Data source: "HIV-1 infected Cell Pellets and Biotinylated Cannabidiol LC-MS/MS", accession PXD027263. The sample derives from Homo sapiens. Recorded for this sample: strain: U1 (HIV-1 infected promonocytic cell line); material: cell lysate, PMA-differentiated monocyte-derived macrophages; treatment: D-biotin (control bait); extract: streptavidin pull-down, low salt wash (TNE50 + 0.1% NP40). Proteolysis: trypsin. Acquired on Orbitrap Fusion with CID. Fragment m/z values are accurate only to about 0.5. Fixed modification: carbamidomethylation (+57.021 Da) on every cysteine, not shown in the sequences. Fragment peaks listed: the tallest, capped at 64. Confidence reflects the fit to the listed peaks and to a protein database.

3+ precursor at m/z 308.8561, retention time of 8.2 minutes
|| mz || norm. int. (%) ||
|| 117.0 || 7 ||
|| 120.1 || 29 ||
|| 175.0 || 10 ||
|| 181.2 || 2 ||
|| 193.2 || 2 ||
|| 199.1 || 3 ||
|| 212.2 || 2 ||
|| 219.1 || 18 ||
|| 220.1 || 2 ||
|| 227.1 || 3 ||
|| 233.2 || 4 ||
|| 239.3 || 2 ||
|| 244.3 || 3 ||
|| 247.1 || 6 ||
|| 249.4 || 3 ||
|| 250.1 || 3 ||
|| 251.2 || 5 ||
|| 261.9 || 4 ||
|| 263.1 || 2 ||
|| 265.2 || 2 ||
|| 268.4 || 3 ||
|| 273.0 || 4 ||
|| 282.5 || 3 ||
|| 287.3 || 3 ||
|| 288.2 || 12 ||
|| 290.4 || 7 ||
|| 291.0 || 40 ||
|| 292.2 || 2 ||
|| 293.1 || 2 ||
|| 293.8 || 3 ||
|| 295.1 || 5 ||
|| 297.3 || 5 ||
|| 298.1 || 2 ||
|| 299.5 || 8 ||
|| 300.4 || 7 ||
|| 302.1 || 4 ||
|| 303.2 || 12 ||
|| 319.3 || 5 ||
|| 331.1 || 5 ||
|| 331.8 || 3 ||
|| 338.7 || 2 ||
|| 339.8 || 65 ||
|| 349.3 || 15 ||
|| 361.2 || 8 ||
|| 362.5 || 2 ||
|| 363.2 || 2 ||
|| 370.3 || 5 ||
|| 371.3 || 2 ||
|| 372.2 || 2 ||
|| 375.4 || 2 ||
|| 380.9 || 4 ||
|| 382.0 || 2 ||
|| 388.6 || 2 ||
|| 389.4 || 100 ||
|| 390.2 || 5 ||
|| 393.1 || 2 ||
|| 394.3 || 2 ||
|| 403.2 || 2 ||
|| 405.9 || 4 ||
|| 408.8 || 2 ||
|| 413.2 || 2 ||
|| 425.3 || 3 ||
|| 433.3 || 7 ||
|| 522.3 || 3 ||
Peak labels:
  175.0 y1
  288.2 y2
  425.3 y3
  522.3 y4
  339.8 y5++
  389.4 y6++
  247.1 b2
  403.2 b3
  219.1 a2
  303.2 prec-H2O+++
  120.1 imm F
First choice: FVRPHIR
How sure: 99%
Modified residues: none; Chemical formula: C43H69N15O8; Calculated mass: 923.5454 Da; Error: +1.2 ppm; Intensity explained: 52%; Protein: Cytoplasmic dynein 1 heavy chain 1 (DYNC1H1, Q14204); Residues: 592-598; Measured neutral mass: 923.546 Da